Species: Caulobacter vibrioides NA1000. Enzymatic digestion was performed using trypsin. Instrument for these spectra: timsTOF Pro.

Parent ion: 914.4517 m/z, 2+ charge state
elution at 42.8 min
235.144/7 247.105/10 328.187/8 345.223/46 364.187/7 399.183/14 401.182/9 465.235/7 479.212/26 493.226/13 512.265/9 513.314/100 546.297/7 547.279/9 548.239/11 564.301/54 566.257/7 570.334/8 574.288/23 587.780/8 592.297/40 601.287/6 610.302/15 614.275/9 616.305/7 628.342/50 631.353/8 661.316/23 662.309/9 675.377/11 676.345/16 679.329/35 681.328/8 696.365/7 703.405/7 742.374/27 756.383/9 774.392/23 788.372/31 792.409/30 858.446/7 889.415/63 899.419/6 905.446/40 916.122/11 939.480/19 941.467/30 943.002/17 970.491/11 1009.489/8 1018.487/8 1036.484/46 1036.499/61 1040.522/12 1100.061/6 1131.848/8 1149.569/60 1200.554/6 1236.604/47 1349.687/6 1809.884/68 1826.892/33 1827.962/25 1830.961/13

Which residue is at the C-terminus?
Arginine, written R.

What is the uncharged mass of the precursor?
By the relation M = (m/z − 1.00728) × 2, M is 1826.889 Da.

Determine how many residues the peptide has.
Residue count: 16.

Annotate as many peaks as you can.
345.223: y3, 513.314: y5, 628.342: y6, 788.372: y7, 889.415: y8, 1036.484: y9, 1149.569: y10, 1236.604: y11, 1349.687: y12, 364.187: b3, 479.212: b4, 592.297: b5, 679.329: b6, 792.409: b7, 939.480: b8, 1040.522: b9, 1200.554: b10, 1018.487: y9-H2O, 574.288: b5-H2O, 661.316: b6-H2O, 774.392: b7-H2O, 235.144: a2, 564.301: a5, 905.446: precursor-H2O 2+, 493.226: int YTDL

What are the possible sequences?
{"VYTDLSLFTC(cam)DPALGR": 0.99}

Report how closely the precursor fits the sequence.
The computed m/z is 914.4509; the error is therefore +0.9 ppm.

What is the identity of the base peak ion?
At m/z 513.314 the ion is y5, which denotes the last 5 residues (PALGR), charge 1+.

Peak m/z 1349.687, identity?
The peak at m/z 1349.687 is y12: the last 12 residues (LSLFTCDPALGR), charge 1+.

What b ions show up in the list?
b3, b4, b5, b6, b7, b8, b9 and b10.